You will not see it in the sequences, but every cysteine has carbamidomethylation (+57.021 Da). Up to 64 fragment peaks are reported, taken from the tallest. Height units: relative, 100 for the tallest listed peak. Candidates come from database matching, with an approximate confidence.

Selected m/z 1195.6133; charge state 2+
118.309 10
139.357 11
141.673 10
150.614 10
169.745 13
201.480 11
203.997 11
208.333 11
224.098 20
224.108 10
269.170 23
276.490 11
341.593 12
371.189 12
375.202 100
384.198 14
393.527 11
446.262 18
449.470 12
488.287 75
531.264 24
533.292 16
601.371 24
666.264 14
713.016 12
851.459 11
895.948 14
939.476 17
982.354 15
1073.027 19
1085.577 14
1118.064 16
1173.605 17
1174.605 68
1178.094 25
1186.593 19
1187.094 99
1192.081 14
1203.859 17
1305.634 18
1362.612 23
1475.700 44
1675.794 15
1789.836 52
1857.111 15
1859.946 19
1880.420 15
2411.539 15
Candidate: FVQLINTVLNGDQHFMSALDK
Chance of being right: 90%
Elemental formula: C107H168N28O32S
Explained intensity: 45%
Precursor neutral mass: 2389.212 Da
Stretches of unproven order: F1-Q3, T7-V8, N10-M16, A18-K21
Interpreted peaks: 446.262: y4, 533.292: y5, 1362.612: y12, 1475.700: y13, 1675.794: y15, 1789.836: y16, 375.202: b3, 488.287: b4, 601.371: b5, 1186.593: precursor-H2O(2+), 1187.094: precursor-NH3(2+)

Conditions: The biological material was derived from Homo sapiens. Proteolytic enzyme: trypsin. These are HCD spectra.